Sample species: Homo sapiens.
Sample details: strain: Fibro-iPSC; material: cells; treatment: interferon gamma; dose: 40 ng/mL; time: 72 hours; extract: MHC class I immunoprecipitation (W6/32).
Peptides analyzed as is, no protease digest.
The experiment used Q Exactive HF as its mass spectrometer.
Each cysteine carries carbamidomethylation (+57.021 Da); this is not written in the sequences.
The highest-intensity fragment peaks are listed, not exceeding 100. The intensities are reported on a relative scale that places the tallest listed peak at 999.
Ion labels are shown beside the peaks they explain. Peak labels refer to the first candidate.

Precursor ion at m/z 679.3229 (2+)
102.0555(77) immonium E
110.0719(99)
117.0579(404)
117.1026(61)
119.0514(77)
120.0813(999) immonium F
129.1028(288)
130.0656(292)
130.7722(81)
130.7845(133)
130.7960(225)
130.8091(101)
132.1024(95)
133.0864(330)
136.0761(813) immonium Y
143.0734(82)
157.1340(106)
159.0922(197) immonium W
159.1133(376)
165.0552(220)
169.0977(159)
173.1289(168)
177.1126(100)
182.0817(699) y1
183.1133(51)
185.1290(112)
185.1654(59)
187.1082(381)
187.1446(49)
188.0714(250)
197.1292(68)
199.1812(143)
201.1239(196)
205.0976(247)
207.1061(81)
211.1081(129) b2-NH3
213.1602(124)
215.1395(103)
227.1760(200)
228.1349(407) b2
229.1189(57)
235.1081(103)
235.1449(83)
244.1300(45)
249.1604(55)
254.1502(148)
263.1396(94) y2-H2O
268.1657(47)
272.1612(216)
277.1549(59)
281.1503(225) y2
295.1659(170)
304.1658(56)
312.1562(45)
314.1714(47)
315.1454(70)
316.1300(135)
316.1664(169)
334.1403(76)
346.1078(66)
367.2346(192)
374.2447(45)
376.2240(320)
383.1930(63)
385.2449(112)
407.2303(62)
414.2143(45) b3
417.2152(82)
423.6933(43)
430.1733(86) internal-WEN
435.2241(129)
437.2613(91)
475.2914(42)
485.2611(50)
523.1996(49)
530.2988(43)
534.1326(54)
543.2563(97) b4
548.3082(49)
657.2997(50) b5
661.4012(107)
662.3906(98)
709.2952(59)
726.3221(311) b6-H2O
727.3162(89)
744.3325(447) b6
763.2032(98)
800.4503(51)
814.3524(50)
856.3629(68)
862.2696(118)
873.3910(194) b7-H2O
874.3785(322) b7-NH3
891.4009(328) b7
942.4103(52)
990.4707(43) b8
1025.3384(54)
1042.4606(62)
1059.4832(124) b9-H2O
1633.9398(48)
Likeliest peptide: VQWENSFVSVY
Probability: 99%
Could also be: none found
Precursor error: -2.8 ppm
Share of listed intensity explained: 37%
Bond coverage: 9 of 10
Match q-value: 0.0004
Protein's organism: Homo sapiens
Neutral mass: 1356.631 Da
Stretches of unproven order: V1-Q2